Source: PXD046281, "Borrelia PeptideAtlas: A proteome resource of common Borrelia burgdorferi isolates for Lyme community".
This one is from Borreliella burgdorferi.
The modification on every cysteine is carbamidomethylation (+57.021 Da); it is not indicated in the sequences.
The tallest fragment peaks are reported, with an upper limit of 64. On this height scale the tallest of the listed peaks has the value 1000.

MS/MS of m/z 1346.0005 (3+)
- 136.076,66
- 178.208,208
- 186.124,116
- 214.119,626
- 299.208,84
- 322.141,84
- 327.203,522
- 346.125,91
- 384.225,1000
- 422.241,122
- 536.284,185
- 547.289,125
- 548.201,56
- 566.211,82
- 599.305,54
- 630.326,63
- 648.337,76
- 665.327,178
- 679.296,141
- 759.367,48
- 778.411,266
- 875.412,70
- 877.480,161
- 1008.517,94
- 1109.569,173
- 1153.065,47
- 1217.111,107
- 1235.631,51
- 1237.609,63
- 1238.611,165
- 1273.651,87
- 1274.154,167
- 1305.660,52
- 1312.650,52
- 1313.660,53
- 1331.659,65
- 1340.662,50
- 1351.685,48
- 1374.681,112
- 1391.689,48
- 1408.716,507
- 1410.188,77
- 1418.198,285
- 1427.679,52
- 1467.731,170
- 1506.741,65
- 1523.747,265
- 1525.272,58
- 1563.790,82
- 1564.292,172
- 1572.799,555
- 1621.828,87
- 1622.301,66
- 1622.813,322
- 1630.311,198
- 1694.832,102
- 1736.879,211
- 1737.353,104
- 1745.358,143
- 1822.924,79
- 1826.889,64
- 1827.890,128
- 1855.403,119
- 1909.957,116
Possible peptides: {"[+42.0106]-GILGYTEDPIVSSDIKGNSHSSIVDGLETMVLENGFAK selected as M+1": "99%"}
Theoretical neutral mass: 4033.9830 Da
Measured neutral mass: 4034.980 Da (M+1 peak)
Fragment assignments: 422.241 = y_4+; 536.284 = y_5+; 665.327 = y_6+; 778.411 = y_7+; 877.480 = y_8+; 1008.517 = y_9+; 1109.569 = y_10+; 1238.611 = y_11+; 1351.685 = y_12+; 1408.716 = y_13+; 1523.747 = y_14+; 1622.813 = y_15+; 1822.924 = y_17+; 1909.957 = y_18+; 1153.065 = y_22++; 1217.111 = y_23++; 1273.651 = y_24++; 1418.198 = y_27++; 1467.731 = y_28++; 1572.799 = y_30++; 1630.311 = y_31++; 1694.832 = y_32++; 1745.358 = y_33++; 1826.889 = y_34++; 1855.403 = y_35++; 1312.650 = y_37+++; 1374.681 = b_13+; 1391.689 = y_13-NH3+; 1563.790 = y_30-H2O++; 1564.292 = y_30-NH3++; 186.124 = internal KG; 299.208 = internal IKG; 322.141 = internal GYT; 346.125 = internal TED; 599.305 = internal PIVSSD; 136.076 = Y immonium; 1274.154 = y_24++ isotope